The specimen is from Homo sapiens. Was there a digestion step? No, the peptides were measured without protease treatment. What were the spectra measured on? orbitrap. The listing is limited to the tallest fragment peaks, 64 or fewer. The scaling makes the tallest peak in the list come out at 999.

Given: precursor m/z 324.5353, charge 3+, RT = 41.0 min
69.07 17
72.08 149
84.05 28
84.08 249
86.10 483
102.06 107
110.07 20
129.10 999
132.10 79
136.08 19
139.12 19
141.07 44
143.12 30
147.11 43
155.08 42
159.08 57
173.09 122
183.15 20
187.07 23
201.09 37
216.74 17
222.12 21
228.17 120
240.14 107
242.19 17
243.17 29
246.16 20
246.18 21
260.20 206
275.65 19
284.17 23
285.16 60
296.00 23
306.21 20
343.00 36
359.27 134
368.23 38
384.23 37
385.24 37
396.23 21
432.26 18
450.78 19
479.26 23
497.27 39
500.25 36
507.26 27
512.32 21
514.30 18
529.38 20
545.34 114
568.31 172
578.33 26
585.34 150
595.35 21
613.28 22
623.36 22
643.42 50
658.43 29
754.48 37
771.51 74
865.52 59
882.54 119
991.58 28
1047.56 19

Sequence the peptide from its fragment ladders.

Converting the precursor at m/z 324.5353 (3+) to neutral mass gives 970.584 Da.

y series read C-terminus first; origin at water plus a proton (19.018):
y1 132.10: +113.08 = L/I
y2 260.20: +128.10 = K
y3 359.27: +99.07 = V
y5 529.38: +170.11 = a gap that may be A + V, or G + L/I (this step gives no order)
y6 643.42: +114.04 = N
y7 771.51: +128.09 = K
The whole peptide (MH+) lies 200.08 above the last y ion, matching a gap that may be A + E, or C + P (this step gives no order)

Starting from a proton (1.007), the b series reads from the N-terminus:
b2 201.09: +200.08 = a gap that may be A + E (this step gives no order)
b ion 500.25: +299.16 = a gap that may be L/I + W (this step gives no order)

Across the two ladders, b 500.25 to the complement of y 529.38: 57.03 = G
Across the two ladders, b 500.25 to the complement of y 359.27: 113.08 = L/I

These steps get as far as [200.08 Da]KNGLVKL, leaving the gaps open. L stands for leucine or isoleucine, which have the same mass.

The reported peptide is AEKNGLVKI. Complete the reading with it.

200.08 Da is AE, whose residues add up to 200.080.
Peptide mass: 970.581 Da (calculated).

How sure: very high
Explained peaks:
132.10	y1
260.20	y2
359.27	y3
529.38	y5
643.42	y6
771.51	y7
450.78	y8++
201.09	b2
500.25	b5
242.19	y2-H2O
243.17	y2-NH3
754.48	y7-NH3
882.54	y8-H2O
173.09	a2
285.16	NGL internal
384.23	NGLV internal
72.08	V immonium
84.05	E-H2O immonium
84.08	K-NH3 immonium
86.10	L/I immonium
102.06	E immonium